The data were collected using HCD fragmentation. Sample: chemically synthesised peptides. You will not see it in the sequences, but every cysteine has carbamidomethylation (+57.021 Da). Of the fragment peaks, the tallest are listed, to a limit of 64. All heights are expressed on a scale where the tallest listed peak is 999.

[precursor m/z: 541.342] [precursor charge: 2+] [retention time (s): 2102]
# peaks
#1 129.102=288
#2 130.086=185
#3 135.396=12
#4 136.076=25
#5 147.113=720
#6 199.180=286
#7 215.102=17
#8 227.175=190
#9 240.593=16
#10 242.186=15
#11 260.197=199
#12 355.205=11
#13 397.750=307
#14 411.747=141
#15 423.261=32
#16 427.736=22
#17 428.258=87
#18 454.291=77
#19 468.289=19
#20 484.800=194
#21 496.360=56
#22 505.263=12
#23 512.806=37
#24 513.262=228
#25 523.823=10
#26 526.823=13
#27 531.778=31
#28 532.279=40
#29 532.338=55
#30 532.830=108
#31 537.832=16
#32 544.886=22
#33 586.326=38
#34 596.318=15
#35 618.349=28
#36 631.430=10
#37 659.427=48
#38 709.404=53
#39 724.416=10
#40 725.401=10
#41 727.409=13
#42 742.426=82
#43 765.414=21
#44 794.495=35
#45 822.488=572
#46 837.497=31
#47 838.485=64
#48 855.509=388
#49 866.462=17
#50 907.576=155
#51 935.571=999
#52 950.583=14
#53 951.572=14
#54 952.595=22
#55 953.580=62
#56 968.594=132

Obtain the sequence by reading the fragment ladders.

The 2+ precursor ion, m/z 541.342, has neutral mass 1080.669 Da.

Take water plus a proton (19.018) as the start and read the y series from the C-terminus:
y1 147.113: +128.095 = K
y2 260.197: +113.084 = L/I
y3 423.261: +163.064 = Y
y4 586.326: +163.065 = Y
y5 742.426: +156.100 = R
y6 855.509: +113.083 = L/I
y7 968.594: +113.085 = L/I
End of the y ladder to MH+: 113.08 = L/I

b ions in order from the N-terminus, measured from a proton (1.007):
b2 227.175: +226.168 = tentatively L/I + L/I
b4 496.360: +269.185 = tentatively L/I + R, order unknown
b5 659.427: +163.067 = Y
b6 822.488: +163.061 = Y
b7 935.571: +113.083 = L/I
From the final b ion to the whole peptide (MH+ minus water): 128.10 = K

The spectrum matches ILIRYYIK, whose calculated mass is 1080.670 Da. The ladders do not distinguish L from I.

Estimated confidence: 0.99
Assigned peaks: 147.11 is y1; 260.20 is y2; 423.26 is y3; 586.33 is y4; 742.43 is y5; 855.51 is y6; 428.26 is y6²⁺; 968.59 is y7; 484.80 is y7²⁺; 227.18 is b2; 496.36 is b4; 659.43 is b5; 822.49 is b6; 411.75 is b6²⁺; 935.57 is b7; 468.29 is b7²⁺; 129.10 is y1-H2O; 130.09 is y1-NH3; 242.19 is y2-H2O; 725.40 is y5-NH3; 838.49 is y6-NH3; 951.57 is y7-NH3; 199.18 is a2; 631.43 is a5; 794.50 is a6; 907.58 is a7; 532.34 is p-H2O²⁺; 532.83 is p-NH3²⁺; 596.32 is internal-IRYY; 136.08 is immonium Y